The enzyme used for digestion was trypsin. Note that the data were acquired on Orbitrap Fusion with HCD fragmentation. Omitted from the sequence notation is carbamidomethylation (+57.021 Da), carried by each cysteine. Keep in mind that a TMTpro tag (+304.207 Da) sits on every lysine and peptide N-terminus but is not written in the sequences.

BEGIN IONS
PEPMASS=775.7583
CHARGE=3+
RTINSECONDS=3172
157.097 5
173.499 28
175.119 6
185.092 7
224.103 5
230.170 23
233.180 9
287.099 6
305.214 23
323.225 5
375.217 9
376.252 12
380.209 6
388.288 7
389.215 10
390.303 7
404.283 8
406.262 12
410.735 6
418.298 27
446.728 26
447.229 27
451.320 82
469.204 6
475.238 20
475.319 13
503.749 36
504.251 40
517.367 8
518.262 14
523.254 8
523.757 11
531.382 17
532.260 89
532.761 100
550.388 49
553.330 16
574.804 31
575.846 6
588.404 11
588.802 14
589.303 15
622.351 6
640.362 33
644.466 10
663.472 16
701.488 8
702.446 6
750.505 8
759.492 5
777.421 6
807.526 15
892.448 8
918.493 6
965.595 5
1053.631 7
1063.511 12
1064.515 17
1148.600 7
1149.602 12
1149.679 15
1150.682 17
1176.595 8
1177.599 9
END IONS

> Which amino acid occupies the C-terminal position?
The residue is lysine (K).

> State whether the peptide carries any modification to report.
No, nothing to report.

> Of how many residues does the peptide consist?
The peptide is 18 residues long.

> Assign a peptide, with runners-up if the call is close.
TFSHDGGGLPSGTGSLVK (firm)

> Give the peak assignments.
- 532.761: b8^2+ isotope
- 532.260: b8^2+
- 451.320: y1
- 550.388: y2
- 504.251: b7^2+ isotope
- 503.749: b7^2+
- 640.362: b3
- 447.229: b5^2+ isotope
- 446.728: b5^2+
- 305.214: whole tag
- 475.238: b6^2+
- 1150.682: y9 isotope
- 663.472: y3
- 553.330: b2
- 807.526: y5
- 589.303: b9^2+ isotope
- 1149.679: y9
- 588.802: b9^2+
- 1063.511: b8
- 406.262: b1
- 389.215: b4^2+
- 1177.599: b9 isotope
- 892.448: b5
- 523.254: b8-H2O^2+
- 1176.595: b9
- 750.505: y4
- 1148.600: a9
- 185.092: internal PS
- 622.351: b3-H2O
- 287.099: internal DGGG
- 777.421: b4
- 380.209: b4-H2O^2+
- 157.097: internal PS-CO
- 965.595: y7

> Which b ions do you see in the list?
b1, b2, b3, b4, b5, b6, b7, b8 and b9.

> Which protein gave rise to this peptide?
RPTOR independent companion of MTOR, complex 2 (Rictor, A0A8I5ZNG4), residues 1484 to 1501.

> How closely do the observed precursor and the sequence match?
Theory gives m/z 775.7613; the error is then -3.9 ppm.